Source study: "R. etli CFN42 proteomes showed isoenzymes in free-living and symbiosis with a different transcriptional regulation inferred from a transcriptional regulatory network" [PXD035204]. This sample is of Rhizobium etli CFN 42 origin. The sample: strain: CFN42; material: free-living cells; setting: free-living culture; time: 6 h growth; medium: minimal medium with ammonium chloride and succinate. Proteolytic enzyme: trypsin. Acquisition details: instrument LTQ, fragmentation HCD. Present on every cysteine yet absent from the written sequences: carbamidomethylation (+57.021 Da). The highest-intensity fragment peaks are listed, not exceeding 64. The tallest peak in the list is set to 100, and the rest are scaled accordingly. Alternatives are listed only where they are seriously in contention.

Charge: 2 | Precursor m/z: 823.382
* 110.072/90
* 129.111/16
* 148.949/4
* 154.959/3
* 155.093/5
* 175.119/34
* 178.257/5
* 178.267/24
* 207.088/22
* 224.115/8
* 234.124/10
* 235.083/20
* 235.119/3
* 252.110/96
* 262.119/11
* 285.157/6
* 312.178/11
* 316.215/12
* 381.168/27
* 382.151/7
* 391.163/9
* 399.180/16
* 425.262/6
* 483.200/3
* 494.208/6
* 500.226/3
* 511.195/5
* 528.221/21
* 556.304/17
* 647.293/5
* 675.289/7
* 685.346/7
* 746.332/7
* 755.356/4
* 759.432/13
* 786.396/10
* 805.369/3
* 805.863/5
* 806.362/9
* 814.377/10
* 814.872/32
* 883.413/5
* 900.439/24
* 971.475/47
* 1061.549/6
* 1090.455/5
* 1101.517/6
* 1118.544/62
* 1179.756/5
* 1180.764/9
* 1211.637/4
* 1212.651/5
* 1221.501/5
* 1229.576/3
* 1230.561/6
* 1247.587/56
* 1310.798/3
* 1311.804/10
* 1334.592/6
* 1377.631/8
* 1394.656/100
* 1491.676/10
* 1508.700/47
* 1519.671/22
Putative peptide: HNFEFANTEMLHR, 99%
PTMs: none; Monoisotopic mass: 1644.7467 Da; Share of listed intensity explained: 81%; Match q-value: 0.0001; Organism: Rhizobium etli; Precursor neutral mass: 1644.749 Da
Peak labels: y11 = 1394.66; b2 = 252.11; immonium H = 110.07; y9 = 1118.54; y10 = 1247.59; y12 = 1508.70; y8 = 971.48; y1 = 175.12; p-17^2 = 814.87; b3-18 = 381.17; y7 = 900.44; b4 = 528.22; b2-17 = 235.08; y4 = 556.30; b3 = 399.18; y2 = 312.18; int NF = 262.12; y12-17 = 1491.68; y6 = 786.40; p-18^2 = 814.38; int NF-28 = 234.12; int NFE = 391.16; a2 = 224.12; y11-17 = 1377.63; y5 = 685.35; b6 = 746.33; b5 = 675.29; b3-17 = 382.15; b11 = 1334.59; y10-17 = 1230.56; y9-17 = 1101.52; y3 = 425.26; b10 = 1221.50; b4-17 = 511.20; y7-17 = 883.41; a5 = 647.29; b9 = 1090.46; a4 = 500.23; y10-18 = 1229.58